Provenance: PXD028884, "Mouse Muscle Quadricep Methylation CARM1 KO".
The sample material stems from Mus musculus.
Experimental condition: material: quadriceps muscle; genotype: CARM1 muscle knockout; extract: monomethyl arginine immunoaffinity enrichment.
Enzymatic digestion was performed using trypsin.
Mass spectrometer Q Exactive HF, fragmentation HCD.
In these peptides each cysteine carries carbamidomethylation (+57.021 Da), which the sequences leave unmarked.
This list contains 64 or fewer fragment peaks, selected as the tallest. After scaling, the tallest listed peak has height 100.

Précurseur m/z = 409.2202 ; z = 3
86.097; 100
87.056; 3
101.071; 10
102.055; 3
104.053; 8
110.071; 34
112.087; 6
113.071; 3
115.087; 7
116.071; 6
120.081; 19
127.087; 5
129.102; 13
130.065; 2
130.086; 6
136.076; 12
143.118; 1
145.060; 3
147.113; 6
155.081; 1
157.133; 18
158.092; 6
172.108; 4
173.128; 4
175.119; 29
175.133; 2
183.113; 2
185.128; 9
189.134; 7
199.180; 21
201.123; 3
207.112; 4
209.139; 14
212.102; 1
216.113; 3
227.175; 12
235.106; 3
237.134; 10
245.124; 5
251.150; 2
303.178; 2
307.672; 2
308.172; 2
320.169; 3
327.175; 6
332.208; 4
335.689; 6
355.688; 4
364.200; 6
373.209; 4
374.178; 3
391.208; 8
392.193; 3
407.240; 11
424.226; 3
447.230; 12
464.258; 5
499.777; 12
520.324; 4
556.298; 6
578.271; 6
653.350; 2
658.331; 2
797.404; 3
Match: HVIGLQMGSNR(me) - medium, 75%
Marked peaks:
  86.10 imm(L/I)
  87.06 imm(N)
  101.07 imm(Q)
  104.05 imm(M)
  110.07 imm(H)
  145.06 int(GS)
  172.11 y1-NH3
  189.13 y1
  209.14 a2
  237.13 b2
  303.18 y2
  332.21 b3-H2O
  407.24 b4
  447.23 y4
  520.32 b5
  578.27 y5